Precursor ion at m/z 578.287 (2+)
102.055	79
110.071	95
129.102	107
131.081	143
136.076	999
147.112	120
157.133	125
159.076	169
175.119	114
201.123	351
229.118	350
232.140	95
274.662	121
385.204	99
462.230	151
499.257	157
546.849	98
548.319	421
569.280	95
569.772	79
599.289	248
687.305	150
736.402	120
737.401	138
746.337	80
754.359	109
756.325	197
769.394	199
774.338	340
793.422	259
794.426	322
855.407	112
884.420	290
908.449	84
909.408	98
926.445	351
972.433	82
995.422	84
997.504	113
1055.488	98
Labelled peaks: imm E = 102.055, imm H = 110.071, a2 = 131.081, b2 = 159.076, y1 = 175.119, y2 = 232.140, y7^2 = 385.204, y4 = 462.230, y9^2 = 499.257, parent-H2O^2 = 569.280, parent-NH3^2 = 569.772, y5 = 599.289, y7 = 769.394, y8 = 884.420, y9 = 997.504
Top hit: SALDGLHTEGR
Certainty: fairly confident
Next best: none found
Modifications: none | Elemental formula: C47H78N16O18 | Calculated monoisotopic mass: 1154.5680 Da | Bond coverage: 7 of 10 | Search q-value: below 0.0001 | Precursor neutral mass: 1154.559 Da | Order not fixed by the main ion series: S1-A2, G5-L6, T8-E9

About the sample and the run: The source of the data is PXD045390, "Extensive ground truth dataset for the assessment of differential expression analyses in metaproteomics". FASP (pure cultures, matrix 1) or S-Trap (matrices 2, 3) lysis and tryptic digestion, C18 desalting; peptides mixed at defined ratios; 1 µg on 75 cm C18 nanoLC, 140 min gradient, Orbitrap Exploris 480 DDA top15. The peptides come from proteins digested with trypsin. Tandem mass spectra were obtained on Orbitrap Exploris 480 by means of HCD fragmentation.